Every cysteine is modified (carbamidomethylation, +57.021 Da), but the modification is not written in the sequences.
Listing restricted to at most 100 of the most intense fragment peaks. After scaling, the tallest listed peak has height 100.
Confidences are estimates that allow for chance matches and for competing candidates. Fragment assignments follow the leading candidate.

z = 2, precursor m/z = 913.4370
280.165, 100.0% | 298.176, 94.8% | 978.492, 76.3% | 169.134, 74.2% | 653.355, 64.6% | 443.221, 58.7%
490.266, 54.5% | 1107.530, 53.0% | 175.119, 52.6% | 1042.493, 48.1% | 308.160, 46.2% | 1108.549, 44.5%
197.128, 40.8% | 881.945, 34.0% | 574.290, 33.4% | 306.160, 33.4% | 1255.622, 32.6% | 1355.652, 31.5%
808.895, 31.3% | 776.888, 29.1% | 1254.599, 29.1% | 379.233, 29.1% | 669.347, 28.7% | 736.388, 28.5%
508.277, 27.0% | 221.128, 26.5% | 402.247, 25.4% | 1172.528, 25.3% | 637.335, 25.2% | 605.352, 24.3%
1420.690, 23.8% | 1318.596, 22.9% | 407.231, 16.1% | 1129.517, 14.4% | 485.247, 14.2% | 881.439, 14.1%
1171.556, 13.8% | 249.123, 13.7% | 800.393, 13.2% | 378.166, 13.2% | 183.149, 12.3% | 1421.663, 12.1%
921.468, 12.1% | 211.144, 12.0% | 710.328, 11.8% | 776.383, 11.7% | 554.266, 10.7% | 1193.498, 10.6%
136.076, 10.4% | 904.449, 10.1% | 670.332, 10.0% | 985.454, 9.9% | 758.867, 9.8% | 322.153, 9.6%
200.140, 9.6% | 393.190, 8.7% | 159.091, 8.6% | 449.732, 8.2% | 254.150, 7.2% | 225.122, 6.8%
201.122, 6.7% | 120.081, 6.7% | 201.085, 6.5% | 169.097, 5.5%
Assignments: imm(F) = 120.081, y1 = 175.119, a3 = 280.165, internal-PVT = 298.176, y2 = 306.160, b3 = 308.160, internal-TFE = 378.166, a4 = 379.233, b4 = 407.231, y3 = 443.221, b5-H2O = 490.266, b5 = 508.277, internal-PVTFE = 574.290, b6-H2O = 637.335, y5 = 653.355, y12^2 = 710.328, y6-CH4SO = 736.388, y6 = 800.393, precursor-CH4SO^2 = 881.439, y8-CH4SO = 921.468, y9-CH4SO = 978.492, y9 = 1042.493, y10-CH4SO = 1107.530, y10-CH4SO isotope = 1108.549, y11-CH4SO = 1254.599, y11-CH4SO isotope = 1255.622, y11 = 1318.596, y12-CH4SO = 1355.652
Leading candidate: (-17.03)-QVPVTFEGGQM(+15.99)PIHMR 0.99
Mods: cyclisation to pyroglutamate on the N-terminus and oxidation on M11; Calculated monoisotopic mass: 1824.8651 Da; Explained intensity: 64%; Cleavages seen: 9 of 15; Observed mass: 1824.859 Da

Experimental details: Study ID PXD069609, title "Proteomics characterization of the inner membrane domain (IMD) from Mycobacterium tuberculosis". Derived from Mycobacterium tuberculosis TBR27. Sample conditions: material: inner membrane domain fraction; medium: Middlebrook 7H9 with OADC. Protein digestion was performed with trypsin. The mass spectrometer used for acquisition was Q Exactive.